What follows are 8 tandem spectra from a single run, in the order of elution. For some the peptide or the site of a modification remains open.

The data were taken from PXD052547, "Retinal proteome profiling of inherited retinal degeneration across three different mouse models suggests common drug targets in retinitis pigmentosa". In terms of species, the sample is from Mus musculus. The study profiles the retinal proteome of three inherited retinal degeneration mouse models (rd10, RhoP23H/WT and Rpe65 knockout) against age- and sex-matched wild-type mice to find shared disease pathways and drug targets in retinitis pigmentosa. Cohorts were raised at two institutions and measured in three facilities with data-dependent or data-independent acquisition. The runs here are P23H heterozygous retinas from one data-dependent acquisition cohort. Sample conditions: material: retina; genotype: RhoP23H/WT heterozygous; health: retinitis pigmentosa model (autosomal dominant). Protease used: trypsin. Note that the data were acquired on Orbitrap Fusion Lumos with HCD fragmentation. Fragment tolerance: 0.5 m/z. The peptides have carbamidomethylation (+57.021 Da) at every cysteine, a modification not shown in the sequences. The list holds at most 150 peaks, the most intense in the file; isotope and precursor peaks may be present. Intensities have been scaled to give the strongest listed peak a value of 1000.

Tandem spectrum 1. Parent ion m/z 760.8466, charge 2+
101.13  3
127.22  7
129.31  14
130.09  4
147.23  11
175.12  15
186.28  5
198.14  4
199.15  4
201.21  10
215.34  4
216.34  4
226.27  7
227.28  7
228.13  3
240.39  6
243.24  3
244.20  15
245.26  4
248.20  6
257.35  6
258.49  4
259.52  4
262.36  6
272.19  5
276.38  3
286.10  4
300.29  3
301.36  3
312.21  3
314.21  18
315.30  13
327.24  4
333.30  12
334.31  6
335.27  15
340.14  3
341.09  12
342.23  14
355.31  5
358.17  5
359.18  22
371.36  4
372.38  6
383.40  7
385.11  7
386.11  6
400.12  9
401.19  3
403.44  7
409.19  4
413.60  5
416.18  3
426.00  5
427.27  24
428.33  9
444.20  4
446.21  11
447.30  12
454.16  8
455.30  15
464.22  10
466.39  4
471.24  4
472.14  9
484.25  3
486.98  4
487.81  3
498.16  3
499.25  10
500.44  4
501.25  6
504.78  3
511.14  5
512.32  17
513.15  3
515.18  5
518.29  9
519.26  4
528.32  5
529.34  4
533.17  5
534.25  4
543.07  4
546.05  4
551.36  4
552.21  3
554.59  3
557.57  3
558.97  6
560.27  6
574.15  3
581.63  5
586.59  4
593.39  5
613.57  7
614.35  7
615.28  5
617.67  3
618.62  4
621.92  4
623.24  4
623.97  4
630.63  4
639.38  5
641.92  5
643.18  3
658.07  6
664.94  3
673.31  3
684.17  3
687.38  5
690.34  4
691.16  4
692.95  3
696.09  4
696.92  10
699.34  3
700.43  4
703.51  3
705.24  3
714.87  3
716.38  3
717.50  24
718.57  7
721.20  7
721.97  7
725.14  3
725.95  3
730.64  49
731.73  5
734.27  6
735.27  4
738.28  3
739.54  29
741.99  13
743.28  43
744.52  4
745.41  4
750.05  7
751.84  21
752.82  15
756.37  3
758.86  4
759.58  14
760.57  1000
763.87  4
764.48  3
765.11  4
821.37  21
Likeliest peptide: QDDLGK[Carbamyl]GGNEESTK
Probability correct: 90%
Alternative assignments: none close
Formula: C59H97N19O28; Calculated monoisotopic mass: 1519.6750 Da; Precursor error: +2.4 ppm; Source protein: Superoxide dismutase [Cu-Zn] (Sod1, P08228); Species: Mus musculus; Stretches of unproven order: Q1-D2, L4-K6, G8-N9
Marked peaks:
mz,ion
359.18,b3
821.37,y8
751.84,parent-H2O 2+
512.32,b5-NH3
244.20,b2
455.30,b4-NH3
335.27,y3
342.23,b3-NH3
341.09,b3-H2O
447.30,y4-NH3
147.23,y1
464.22,y4
454.16,b4-H2O
501.25,a5
248.20,y2
593.39,y5
700.43,b6
690.34,y6-NH3
444.20,a4
101.13,a1
764.48,y7
513.15,b5-NH3 13C

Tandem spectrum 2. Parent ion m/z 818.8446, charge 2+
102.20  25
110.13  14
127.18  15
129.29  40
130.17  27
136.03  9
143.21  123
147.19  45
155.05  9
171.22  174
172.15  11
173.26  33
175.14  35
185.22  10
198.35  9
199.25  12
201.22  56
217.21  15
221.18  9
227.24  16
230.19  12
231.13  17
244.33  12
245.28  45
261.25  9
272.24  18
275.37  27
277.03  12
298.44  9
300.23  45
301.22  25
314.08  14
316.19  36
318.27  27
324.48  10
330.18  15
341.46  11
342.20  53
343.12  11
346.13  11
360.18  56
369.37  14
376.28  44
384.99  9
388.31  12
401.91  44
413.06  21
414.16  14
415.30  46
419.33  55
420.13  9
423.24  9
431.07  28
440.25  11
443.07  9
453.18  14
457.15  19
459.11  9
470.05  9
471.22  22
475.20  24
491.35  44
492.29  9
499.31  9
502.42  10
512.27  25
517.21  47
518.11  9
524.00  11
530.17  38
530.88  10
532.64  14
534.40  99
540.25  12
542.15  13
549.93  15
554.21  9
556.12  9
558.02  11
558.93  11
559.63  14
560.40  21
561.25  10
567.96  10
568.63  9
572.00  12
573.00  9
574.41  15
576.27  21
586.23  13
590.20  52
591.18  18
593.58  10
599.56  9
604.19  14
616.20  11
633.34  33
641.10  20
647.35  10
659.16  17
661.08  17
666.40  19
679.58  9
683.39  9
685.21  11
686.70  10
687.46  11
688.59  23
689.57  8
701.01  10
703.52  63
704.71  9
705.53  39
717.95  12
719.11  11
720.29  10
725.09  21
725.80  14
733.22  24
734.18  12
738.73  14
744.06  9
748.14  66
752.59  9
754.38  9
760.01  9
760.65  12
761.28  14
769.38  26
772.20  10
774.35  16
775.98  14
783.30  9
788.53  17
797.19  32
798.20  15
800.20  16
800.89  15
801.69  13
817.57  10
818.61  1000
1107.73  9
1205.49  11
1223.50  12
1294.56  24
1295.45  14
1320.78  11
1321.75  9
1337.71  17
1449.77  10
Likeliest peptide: VAEDDEDDDVDTK[Carbamyl]K
Probability correct: 85%
Alternative assignments: none close
Formula: C64H101N17O33; Calculated monoisotopic mass: 1635.6748 Da; Precursor error: -0.1 ppm; Stretches of unproven order: E6-D7
Marked peaks:
mz,ion
171.22,b2
143.21,a2
534.40,y4
419.33,y3
415.30,b4
147.19,y1
300.23,b3
530.17,b5
633.34,y5
318.27,y2
769.38,y13 2+
512.27,b5-H2O
272.24,a3
1337.71,y11
774.35,b7

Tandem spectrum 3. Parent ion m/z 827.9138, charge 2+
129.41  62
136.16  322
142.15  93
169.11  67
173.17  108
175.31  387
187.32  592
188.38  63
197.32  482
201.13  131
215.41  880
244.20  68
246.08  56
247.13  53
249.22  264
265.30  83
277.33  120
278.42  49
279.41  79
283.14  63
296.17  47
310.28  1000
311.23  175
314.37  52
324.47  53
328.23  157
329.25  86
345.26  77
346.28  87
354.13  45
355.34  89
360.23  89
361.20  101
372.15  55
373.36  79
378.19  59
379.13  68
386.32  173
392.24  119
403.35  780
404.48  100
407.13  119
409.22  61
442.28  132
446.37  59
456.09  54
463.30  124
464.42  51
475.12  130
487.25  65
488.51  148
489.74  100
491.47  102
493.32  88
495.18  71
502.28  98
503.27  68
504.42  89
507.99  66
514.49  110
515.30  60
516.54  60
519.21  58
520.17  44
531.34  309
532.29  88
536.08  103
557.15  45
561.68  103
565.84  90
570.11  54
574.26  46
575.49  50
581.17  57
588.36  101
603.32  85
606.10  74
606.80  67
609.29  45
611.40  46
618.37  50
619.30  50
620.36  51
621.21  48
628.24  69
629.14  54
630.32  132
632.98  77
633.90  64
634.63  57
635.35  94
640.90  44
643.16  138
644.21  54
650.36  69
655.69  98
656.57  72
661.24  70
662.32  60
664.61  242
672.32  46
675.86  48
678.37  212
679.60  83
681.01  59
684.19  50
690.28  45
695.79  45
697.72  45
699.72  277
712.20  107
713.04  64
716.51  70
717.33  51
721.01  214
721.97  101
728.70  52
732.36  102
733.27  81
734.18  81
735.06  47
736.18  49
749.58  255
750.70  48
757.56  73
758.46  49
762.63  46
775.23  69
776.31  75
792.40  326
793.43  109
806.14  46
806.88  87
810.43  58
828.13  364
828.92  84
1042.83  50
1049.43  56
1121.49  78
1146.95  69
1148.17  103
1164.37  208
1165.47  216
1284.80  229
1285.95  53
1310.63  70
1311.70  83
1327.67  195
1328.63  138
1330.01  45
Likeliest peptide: ITIYDQENFQGK[Carbamyl]R
Probability correct: 90%
Alternative assignments: none close
Formula: C72H111N21O24; Calculated monoisotopic mass: 1653.8111 Da; Precursor error: +1.2 ppm; Source protein: Beta-crystallin A1 (Cryba1, P02525); Species: Mus musculus; Stretches of unproven order: I1-T2, D5-E7
Marked peaks:
mz,ion
310.28,b3-H2O
403.35,y3
187.32,a2
175.31,y1
792.40,y6
136.16,imm. Y
531.34,y4
664.61,y10 2+
721.01,y11 2+
678.37,y5
1327.67,y10
328.23,b3
1328.63,y10 13C
463.30,a4
793.43,y6 13C
491.47,b4
588.36,b5-H2O
404.48,y3 13C
532.29,y4 13C
346.28,y2
1310.63,y10-NH3

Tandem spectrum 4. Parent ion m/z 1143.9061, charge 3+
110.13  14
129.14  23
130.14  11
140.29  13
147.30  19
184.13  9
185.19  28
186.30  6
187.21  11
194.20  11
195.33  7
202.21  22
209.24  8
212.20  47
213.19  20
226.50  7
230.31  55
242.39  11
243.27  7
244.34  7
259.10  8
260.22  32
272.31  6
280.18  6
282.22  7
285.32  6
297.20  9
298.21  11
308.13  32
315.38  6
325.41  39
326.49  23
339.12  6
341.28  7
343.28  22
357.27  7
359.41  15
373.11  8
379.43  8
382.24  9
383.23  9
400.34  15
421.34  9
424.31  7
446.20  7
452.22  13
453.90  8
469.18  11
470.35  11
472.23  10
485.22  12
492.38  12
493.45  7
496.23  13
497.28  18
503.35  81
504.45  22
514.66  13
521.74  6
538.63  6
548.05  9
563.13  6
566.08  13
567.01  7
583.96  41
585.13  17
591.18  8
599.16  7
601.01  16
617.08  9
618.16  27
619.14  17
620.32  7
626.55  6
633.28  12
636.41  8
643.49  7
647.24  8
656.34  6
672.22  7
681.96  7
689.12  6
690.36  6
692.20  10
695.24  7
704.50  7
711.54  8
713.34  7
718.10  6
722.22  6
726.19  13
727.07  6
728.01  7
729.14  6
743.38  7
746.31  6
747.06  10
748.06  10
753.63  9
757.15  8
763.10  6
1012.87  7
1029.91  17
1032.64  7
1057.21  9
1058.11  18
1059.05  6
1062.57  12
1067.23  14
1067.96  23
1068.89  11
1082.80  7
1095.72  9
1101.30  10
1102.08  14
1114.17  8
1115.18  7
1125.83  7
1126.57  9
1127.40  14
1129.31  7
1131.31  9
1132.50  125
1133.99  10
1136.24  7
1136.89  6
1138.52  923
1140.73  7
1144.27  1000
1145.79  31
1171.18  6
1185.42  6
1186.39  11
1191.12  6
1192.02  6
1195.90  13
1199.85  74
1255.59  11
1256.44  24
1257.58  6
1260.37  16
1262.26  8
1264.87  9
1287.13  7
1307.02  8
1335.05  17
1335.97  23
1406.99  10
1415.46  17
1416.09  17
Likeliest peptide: QTIGNSCGTIGLIHAVANN[Deamidated]QDKLEFEDGSVLK
Probability correct: 30%
Alternative assignments: QTIGNSCGTIGLIHAVAN[Deamidated]NQDKLEFEDGSVLK (30%); QTIGNSCGTIGLIHAVANNQ[Deamidated]DKLEFEDGSVLK (20%)
Localization is not certain.
Marked peaks (top candidate):
mz,ion
503.35,y5
1199.85,y22 2+
230.31,b2
212.20,b2-H2O
325.41,b3-H2O
260.22,y2
618.16,y6
1256.44,y23 2+
129.14,y1-H2O
1067.96,y30 3+
504.45,y5 13C
343.28,b3
202.21,a2
147.30,y1

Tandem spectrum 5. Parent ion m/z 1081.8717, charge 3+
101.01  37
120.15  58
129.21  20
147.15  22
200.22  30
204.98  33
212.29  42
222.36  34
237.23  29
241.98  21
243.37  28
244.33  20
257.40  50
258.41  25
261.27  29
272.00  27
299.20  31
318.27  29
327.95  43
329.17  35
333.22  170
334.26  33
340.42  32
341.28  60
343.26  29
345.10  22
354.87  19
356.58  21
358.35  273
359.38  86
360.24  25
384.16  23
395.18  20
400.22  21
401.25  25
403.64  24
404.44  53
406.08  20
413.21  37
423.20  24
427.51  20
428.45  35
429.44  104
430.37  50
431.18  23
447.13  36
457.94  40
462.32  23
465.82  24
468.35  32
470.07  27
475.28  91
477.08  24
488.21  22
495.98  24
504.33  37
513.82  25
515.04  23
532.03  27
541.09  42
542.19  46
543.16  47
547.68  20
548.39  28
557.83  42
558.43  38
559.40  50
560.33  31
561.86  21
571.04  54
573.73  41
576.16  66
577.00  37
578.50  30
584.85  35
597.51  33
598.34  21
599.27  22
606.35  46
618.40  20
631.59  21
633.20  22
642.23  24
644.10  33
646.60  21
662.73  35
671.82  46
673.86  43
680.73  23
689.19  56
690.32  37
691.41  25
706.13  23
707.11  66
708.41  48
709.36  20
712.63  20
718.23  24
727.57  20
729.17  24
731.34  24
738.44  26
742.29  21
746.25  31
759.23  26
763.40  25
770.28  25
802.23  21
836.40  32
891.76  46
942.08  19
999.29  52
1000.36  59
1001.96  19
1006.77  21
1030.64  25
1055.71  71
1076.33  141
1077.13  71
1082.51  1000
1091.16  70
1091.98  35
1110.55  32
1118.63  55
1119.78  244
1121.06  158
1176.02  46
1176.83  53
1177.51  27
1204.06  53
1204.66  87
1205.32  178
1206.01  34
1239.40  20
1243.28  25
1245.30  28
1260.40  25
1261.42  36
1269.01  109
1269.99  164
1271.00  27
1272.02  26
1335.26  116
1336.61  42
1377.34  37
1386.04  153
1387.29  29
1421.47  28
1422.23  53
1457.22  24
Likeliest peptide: FGQAATMEGIGAIGGTPPAFN[Deamidated]RPAPGAEFAPNK
Probability correct: 35%
Alternative assignments: FGQAATMEGIGAIGGTPPAFNRPAPGAEFAPN[Deamidated]K (10%)
Localization is not certain.
Marked peaks (top candidate):
mz,ion
358.35,y3
1119.78,y23 2+
333.22,b3
1269.99,b27 2+
1076.33,parent-H2O 3+
1269.01,y26 2+
429.44,y4
475.28,b5
1204.66,y25 2+
359.38,y3 13C
1055.71,y21 2+
1091.16,y22 2+
120.15,imm. F
999.29,y20 2+
891.76,y17 2+
836.40,b8
261.27,y2
147.15,y1
129.21,y1-H2O
942.08,y18 2+

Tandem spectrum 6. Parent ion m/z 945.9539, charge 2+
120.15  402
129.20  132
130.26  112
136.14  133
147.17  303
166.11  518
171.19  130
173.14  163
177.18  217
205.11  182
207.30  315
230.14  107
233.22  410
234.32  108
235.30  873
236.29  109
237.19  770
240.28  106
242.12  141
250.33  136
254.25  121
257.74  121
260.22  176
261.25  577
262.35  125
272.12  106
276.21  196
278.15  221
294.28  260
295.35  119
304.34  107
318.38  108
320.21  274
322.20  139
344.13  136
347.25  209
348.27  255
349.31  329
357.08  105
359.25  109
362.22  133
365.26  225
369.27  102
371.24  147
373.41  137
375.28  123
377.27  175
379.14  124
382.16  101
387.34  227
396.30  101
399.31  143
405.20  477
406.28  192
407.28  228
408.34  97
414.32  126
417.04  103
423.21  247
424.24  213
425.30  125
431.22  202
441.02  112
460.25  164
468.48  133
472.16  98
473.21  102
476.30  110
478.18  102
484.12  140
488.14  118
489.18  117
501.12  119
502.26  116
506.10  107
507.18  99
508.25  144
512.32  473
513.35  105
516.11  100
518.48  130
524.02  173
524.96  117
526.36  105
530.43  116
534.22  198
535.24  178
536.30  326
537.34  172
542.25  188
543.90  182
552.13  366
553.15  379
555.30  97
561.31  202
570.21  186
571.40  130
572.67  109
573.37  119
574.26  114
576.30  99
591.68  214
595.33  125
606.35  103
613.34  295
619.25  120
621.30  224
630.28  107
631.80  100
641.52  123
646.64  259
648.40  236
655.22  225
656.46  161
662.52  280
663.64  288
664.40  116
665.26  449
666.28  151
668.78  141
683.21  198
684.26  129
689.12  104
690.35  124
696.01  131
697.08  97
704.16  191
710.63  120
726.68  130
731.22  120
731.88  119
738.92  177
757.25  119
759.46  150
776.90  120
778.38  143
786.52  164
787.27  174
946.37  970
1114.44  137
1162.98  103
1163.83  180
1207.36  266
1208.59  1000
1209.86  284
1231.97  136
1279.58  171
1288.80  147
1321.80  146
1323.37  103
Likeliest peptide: M[Oxidation]SSTFIGNSTAIQ[Deamidated]ELFK
Probability correct: 85%
Alternative assignments: none close
Formula: C83H131N19O29S; Calculated monoisotopic mass: 1889.9081 Da; Precursor error: -7.8 ppm; Source protein: Tubulin beta-3 chain (Tubb3, Q9ERD7); Species: Mus musculus; Stretches of unproven order: M1-S2, G7-A11, L15-F16
Marked peaks:
mz,ion
1208.59,y11
235.30,b2
405.20,b4-H2O
665.26,y5
120.15,imm. F
552.13,b5-H2O
536.30,y4
207.30,a2
147.17,y1
294.28,y2 or a3
423.21,b4
407.28,y3
683.21,b6
276.21,y2-H2O
542.25,a5
570.21,b5
666.28,y5 13C
1321.80,y12
778.38,y6
322.20,b3

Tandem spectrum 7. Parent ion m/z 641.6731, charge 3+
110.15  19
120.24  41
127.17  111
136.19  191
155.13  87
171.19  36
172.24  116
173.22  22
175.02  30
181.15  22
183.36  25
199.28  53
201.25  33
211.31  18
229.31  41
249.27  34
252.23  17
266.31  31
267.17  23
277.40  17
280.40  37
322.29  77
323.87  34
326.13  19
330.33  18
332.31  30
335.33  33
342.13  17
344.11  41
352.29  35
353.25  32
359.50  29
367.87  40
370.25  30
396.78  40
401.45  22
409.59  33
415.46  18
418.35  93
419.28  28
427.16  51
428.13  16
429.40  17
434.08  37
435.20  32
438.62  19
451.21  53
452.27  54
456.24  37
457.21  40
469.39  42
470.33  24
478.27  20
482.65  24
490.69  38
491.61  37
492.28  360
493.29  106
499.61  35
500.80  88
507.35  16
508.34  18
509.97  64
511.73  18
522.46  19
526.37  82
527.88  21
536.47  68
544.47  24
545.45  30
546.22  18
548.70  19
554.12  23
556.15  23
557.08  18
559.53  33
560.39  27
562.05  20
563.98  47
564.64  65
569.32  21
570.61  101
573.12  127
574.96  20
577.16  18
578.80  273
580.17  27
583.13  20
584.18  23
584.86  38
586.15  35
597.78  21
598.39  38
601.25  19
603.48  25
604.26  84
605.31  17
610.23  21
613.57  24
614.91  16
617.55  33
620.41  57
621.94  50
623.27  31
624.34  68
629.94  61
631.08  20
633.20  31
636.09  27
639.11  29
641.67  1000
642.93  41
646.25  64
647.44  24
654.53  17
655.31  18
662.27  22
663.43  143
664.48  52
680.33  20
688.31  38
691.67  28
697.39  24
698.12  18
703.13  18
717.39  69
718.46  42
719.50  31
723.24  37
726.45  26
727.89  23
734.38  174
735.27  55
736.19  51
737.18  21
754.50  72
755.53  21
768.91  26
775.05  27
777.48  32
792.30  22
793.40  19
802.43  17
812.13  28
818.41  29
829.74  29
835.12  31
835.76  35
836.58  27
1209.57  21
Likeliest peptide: GNPTVEVDLYTAK[Carbamyl]GLFR
Probability correct: 90%
Alternative assignments: none close
Formula: C86H135N23O27; Calculated monoisotopic mass: 1921.9898 Da; Precursor error: +4.0 ppm; Stretches of unproven order: G1-N2, P3-T4, D8-T11, G14-L15
Marked peaks:
mz,ion
492.28,y4
136.19,imm. Y
734.38,y6
663.43,y5
172.24,b2
493.29,y4 13C
418.35,y7 2+ or y3-NH3
155.13,b2-NH3
322.29,y2
717.39,y6-NH3
735.27,y6 13C
452.27,b5-NH3
451.21,b5-H2O
664.48,y5 13C
469.39,b5
718.46,y6-NH3 13C
120.24,imm. F
367.87,y6 2+
598.39,b6
352.29,b4-H2O
777.48,y13 2+
370.25,b4
175.02,y1
697.39,b7
727.89,y12 2+

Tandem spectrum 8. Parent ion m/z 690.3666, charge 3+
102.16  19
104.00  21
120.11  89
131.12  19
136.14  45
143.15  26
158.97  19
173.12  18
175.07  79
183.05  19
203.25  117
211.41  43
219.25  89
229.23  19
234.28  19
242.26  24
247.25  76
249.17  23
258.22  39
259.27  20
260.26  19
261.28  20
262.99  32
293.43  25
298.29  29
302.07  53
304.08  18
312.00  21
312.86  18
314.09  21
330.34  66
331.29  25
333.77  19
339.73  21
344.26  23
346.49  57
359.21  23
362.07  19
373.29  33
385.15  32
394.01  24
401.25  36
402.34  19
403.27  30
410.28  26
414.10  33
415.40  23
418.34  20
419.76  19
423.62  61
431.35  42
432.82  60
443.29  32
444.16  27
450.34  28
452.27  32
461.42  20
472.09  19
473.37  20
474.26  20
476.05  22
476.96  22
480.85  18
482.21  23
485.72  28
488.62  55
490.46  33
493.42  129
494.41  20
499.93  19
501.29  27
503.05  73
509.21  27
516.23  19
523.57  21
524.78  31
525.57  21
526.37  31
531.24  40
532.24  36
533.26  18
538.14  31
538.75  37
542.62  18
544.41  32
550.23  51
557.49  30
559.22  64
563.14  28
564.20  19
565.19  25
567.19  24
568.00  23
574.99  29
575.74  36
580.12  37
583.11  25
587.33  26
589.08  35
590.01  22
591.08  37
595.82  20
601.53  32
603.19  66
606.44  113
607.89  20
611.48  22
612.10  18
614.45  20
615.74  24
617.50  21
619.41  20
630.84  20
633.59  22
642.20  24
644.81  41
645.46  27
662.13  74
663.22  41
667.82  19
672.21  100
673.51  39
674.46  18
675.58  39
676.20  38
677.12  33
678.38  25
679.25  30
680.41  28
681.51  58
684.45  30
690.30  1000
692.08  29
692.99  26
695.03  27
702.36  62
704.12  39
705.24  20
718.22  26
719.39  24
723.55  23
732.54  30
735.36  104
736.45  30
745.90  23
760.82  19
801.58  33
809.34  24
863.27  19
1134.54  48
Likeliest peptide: MAVTFIGNSTAIQELFK[Carbamyl]R
Probability correct: 90%
Alternative assignments: none close
Formula: C92H149N25O27S; Calculated monoisotopic mass: 2068.0775 Da; Precursor error: +0.2 ppm; Source protein: Tubulin beta-5 chain (Tubb5, P99024); Species: Mus musculus; Stretches of unproven order: M1-A2, N8-S9, T10-Q13, F16-R18
Marked peaks:
mz,ion
493.42,y3
203.25,b2
606.44,y4
735.36,y5
120.11,imm. F
247.25,y3 2+
302.07,b3
550.23,b5
675.58,y11 2+
704.12,y12 2+
732.54,b14 2+
736.45,y5 13C
403.27,b4
574.99,y9 2+
494.41,y3 13C
461.42,b9 2+
667.82,b13 2+